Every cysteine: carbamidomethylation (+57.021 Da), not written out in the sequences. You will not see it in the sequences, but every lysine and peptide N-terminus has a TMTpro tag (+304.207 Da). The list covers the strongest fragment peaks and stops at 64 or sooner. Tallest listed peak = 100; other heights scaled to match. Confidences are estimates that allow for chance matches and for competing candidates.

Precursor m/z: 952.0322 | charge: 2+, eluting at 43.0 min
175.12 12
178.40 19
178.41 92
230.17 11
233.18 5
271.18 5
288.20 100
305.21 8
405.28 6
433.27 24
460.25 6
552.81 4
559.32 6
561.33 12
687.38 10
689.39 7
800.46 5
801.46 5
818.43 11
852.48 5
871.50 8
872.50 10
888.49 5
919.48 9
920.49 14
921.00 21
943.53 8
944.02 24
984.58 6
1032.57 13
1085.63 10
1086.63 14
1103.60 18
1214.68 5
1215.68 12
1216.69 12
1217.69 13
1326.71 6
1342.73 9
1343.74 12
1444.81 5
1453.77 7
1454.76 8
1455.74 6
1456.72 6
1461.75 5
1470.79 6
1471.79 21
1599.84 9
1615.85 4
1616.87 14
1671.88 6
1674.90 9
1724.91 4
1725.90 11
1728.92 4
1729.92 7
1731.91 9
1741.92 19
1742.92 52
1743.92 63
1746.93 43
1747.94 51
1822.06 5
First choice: QQQETLAIQVGDLR [99%]
Mods: only the fixed ones
Chemical formula: C75[13C]7H140N22[15N]2O27
Calculated monoisotopic mass: 1902.0495 Da
Explained intensity: 37%
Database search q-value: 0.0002
Protein: TATA element modulatory factor (TMF1, P82094)
Location: 709-722
Peaks accounted for:
m/z 175.12: y1
m/z 288.20: y2
m/z 460.25: y4
m/z 559.32: y5
m/z 687.38: y6
m/z 800.46: y7
m/z 871.50: y8
m/z 984.58: y9
m/z 1085.63: y10
m/z 1214.68: y11
m/z 1342.73: y12
m/z 1470.79: y13
m/z 433.27: b1
m/z 561.33: b2
m/z 689.39: b3
m/z 818.43: b4
m/z 919.48: b5
m/z 1032.57: b6
m/z 1103.60: b7
m/z 1216.69: b8
m/z 1615.85: b12
m/z 271.18: y2-NH3
m/z 1453.77: y13-NH3
m/z 405.28: a1
m/z 943.53: prec-NH3 2+
m/z 305.21: whole tag
m/z 1217.69: b8 iso1
m/z 1343.74: y12 iso1

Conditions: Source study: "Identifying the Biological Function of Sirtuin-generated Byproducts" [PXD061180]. Source species: Homo sapiens. Sample conditions: strain: HCT116; material: cell lysate; extract: soluble fraction after 48-58 °C heat gradient; multiplexed treatments: water control, O-acetyl-ADP-ribose, ADP-ribose, nicotinamide, NAD, AMP (1 mM each). Proteins were digested with trypsin. Mass spectrometer: Orbitrap Fusion Lumos. Fragmentation method: HCD.